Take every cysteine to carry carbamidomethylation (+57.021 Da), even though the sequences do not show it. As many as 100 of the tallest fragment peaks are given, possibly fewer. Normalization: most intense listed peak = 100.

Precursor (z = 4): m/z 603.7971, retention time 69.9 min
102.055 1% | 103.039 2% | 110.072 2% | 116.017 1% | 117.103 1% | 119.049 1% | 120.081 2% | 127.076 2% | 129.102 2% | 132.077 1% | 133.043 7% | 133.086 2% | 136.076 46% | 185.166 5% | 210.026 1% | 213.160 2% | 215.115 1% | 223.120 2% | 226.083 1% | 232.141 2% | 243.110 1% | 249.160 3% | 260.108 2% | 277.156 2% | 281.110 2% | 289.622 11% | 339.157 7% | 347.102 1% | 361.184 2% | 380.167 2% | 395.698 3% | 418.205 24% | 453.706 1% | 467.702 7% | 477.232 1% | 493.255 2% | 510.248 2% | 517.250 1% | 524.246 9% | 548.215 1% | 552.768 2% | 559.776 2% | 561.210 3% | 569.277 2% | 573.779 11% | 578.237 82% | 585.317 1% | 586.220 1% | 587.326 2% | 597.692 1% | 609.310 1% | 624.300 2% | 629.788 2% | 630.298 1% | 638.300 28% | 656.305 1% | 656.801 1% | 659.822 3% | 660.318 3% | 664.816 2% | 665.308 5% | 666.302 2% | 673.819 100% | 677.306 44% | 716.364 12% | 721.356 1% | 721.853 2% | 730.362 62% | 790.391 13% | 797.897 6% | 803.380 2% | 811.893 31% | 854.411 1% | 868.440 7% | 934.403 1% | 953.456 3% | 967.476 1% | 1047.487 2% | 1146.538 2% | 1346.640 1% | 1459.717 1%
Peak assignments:
232.14 → y2 +RG
361.18 → y3 +E
418.21 → y4 +G
578.24 → y5 +C
289.62 → y5++
677.31 → y6 +V
339.16 → y6++
790.39 → y7 +L
395.70 → y7++
953.46 → y8 +Y
477.23 → y8++
243.11 → b2 +NQ
380.17 → b3 +H
493.26 → b4 +L
934.40 → b8
467.70 → b8++
1047.49 → b9 +L
524.25 → b9++
573.78 → b10++ +V
638.30 → b11++ +E
1346.64 → b12 +A
673.82 → b12++
1459.72 → b13 +L
730.36 → b13++
811.89 → b14++ +Y
868.44 → b15++ +L
561.21 → y5-NH3
281.11 → y5-NH3++
226.08 → b2-NH3
629.79 → b11-NH3++
664.82 → b12-H2O++
665.31 → b12-NH3++
721.36 → b13-H2O++
721.85 → b13-NH3++
803.38 → b14-NH3++
215.12 → a2
185.17 → LV-CO internal
213.16 → LV internal
249.16 → LY-CO internal
260.11 → VC internal
277.16 → LY internal
347.10 → CGE internal
102.06 → imm E
110.07 → imm H
133.04 → imm C(cam)
136.08 → imm Y
Assignment: NQHLCGSHLVEALYLVCGERG (confidence 0.99)
Mods: only the fixed ones; Calculated mass: 2411.1474 Da; Precursor mass error: +4.9 ppm; Backbone bonds with an ion: 15 of 20

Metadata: The material is from Homo sapiens. Sample conditions: genotype: wild type. No protease digestion was performed before the peptides were measured. Acquisition was done on Orbitrap Exploris 480.